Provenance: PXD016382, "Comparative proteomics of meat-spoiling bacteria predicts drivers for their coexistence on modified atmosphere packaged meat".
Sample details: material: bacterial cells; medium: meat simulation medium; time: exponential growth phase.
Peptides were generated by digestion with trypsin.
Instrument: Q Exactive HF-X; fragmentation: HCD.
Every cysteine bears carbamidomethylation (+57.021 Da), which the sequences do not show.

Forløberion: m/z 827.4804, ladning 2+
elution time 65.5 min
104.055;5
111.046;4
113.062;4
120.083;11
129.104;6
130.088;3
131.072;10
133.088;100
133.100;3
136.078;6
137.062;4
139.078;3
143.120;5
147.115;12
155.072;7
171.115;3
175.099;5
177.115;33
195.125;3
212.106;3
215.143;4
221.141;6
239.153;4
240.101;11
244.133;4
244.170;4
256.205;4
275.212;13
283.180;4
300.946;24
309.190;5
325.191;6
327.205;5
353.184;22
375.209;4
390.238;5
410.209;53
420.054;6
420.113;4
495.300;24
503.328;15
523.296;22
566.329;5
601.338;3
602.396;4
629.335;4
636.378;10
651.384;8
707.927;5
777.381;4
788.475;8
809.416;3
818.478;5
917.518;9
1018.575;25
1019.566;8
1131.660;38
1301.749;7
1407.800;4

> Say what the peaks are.
147.115 (y1+); 275.212 (y2+); 390.238 (y3+); 503.328 (y4+); 602.396 (y5+); 788.475 (y6+); 917.518 (y7+); 1018.575 (y8+); 1131.660 (y9+); 566.329 (y9++); 1301.749 (y11+); 651.384 (y11++); 707.927 (y12++); 240.101 (b2+); 353.184 (b3+); 410.209 (b4+); 523.296 (b5+); 636.378 (b6+); 129.104 (y1-H2O+); 130.088 (y1-NH3+); 212.106 (a2+); 325.191 (a3+); 495.300 (a5+); 818.478 (parent-H2O++); 143.120 (int. LG-CO); 171.115 (int. LG); 215.143 (int. LT); 244.133 (int. DK)

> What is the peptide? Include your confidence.
- (pyro)-QQLGILTEWVLDKK | 0.99

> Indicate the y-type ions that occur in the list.
y1, y2, y3, y4, y5, y6, y7, y8, y9, y11 and y12.